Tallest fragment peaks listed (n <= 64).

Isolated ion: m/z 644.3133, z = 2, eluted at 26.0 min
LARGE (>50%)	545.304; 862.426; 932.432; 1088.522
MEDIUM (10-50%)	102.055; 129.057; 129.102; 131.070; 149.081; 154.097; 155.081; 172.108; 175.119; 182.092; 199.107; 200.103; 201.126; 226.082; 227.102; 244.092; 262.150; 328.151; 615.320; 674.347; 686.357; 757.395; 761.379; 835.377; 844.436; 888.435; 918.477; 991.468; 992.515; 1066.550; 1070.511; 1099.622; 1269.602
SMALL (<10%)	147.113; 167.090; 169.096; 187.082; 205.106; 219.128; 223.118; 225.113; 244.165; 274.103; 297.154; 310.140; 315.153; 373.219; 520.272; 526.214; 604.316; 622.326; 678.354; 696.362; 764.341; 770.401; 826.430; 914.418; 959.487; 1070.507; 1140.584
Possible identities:
* QAPETSEPSVSR, confident
Calculated mass: 1286.6103 Da; Precursor error: +1.4 ppm; Bond coverage: 8 of 11; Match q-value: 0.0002; Source protein: Dihydrolipoamide acetyltransferase component of pyruvate dehydrogenase complex (LOC112284286, A0A2K1K9P5); Residues: 289-300; Neutral mass: 1286.612 Da; Order not fixed by the main ion series: Q1-A2, P8-V10
Peak assignments:
- E immonium, 102.055
- a2, 172.108
- y1, 175.119
- b2-H2O, 182.092
- b2, 200.103
- y2, 262.150
- b3, 297.154
- internal-PET-H2O, 310.140
- internal-PET, 328.151
- y5, 545.304
- y6, 674.347
- y7, 761.379
- y8, 862.426
- y9, 991.468
- y10-H2O, 1070.511
- y10, 1088.522
Further peaks fit a co-eluting peptide: SGEQMAAGANPTR (2+), giving b3 274.103, y3 373.219, y6 615.320, y7 686.357, y8 757.395, y9 888.435

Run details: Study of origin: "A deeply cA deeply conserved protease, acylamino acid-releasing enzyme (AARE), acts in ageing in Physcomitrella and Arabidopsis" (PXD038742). The study examines the role of acylamino acid-releasing enzymes (AARE), proteases acting on oxidized proteins, in plant ageing in the moss Physcomitrella and in Arabidopsis. Proteomics here covers immunoprecipitations of Citrine-tagged PpAARE isoforms from Physcomitrella protonema to identify the tagged protein and its interaction partners, including other AARE isoforms. The sample: organism: Physcomitrella patens. The protein sample was treated with trypsin for digestion. MS used: Q Exactive.